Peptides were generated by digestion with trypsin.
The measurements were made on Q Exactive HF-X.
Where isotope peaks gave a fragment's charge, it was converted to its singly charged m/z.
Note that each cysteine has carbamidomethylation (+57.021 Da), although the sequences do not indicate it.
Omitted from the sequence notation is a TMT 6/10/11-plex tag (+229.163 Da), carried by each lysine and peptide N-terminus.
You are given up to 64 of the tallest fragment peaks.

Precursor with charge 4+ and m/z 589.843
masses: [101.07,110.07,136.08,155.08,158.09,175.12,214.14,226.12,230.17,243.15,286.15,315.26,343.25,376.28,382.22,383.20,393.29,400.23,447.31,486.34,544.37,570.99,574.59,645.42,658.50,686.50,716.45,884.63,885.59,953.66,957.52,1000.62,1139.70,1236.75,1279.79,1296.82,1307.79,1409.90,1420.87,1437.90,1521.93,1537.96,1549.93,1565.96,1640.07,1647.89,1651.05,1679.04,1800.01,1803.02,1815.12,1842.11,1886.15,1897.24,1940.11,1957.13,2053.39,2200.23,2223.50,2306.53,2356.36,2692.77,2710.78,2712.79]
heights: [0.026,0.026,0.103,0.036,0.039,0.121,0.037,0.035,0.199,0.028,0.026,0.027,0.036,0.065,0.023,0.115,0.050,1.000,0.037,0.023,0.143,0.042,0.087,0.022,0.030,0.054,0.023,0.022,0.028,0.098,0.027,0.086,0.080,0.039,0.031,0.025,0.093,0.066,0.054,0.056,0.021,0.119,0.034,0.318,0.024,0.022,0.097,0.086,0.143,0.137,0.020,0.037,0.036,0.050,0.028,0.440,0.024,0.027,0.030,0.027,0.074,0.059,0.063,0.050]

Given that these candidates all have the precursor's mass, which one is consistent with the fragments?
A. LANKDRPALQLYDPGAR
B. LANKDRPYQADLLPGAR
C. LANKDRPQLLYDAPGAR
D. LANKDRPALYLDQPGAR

Result: A, LANKDRPALQLYDPGAR. Matched fragment ions of the b and y series: 10 for A, 6 for B, 6 for C and 7 for D.

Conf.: 0.99
Ion assignments: 101.07 imm(Q), 136.08 imm(Y), 155.08 PG internal, 158.09 y_1-NH3, 175.12 y_1, 226.12 PGA internal, 230.17 intact tag, 286.15 y_3-NH3, 315.26 a_1, 343.25 b_1, 382.22 y_4-H2O, 383.20 y_4-NH3, 400.23 y_4, 885.59 b_4, 1000.62 b_5, 1139.70 b_6-NH3, 1236.75 b_7-NH3, 1307.79 b_8-NH3, 1409.90 a_9, 1420.87 b_9-NH3, 1437.90 b_9, 1537.96 a_10, 1565.96 b_10, 1651.05 a_11, 1679.04 b_11, 1842.11 b_12, 1940.11 b_13-NH3, 1957.13 b_13, 2356.36 precursor